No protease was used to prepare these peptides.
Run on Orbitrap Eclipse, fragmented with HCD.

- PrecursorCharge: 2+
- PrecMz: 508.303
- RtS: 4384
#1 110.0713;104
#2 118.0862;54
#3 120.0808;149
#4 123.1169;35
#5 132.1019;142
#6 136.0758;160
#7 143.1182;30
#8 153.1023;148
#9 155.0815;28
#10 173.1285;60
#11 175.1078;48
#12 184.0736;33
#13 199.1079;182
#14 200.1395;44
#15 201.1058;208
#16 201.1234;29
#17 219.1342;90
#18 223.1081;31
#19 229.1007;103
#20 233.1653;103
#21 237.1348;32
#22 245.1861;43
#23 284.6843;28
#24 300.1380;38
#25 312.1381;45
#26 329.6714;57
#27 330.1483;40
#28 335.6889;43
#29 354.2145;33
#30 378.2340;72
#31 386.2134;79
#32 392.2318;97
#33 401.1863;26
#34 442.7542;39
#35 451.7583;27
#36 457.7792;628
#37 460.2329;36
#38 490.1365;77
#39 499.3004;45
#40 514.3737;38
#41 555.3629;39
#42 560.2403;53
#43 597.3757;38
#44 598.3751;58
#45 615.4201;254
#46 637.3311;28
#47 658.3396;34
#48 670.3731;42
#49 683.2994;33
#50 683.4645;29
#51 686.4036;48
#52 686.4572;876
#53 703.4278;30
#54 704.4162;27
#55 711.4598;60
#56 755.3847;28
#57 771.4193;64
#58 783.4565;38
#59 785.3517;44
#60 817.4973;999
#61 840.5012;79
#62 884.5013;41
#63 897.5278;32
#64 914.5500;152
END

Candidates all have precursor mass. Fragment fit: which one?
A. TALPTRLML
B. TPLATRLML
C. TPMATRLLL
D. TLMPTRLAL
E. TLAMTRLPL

C; TPMATRLLL. Match counts for b and y ions: 5 for A, 8 for B, 17 for C, 5 for D and 5 for E.

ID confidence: 0.99
What each peak is:
132.10  y1
199.11  b2
201.11  int. PM-CO
229.10  int. PM
245.19  y2
300.14  int. PMA
312.14  b3-H2O
329.67  b6²⁺
330.15  b3
386.21  b7²⁺
401.19  b4
442.75  b8²⁺
457.78  y8²⁺
460.23  int. MATR
499.30  parent-H2O²⁺
514.37  y4
615.42  y5
658.34  b6
670.37  int. PMATRL
686.46  y6
771.42  b7
817.50  y7
884.50  b8
897.53  y8-NH3
914.55  y8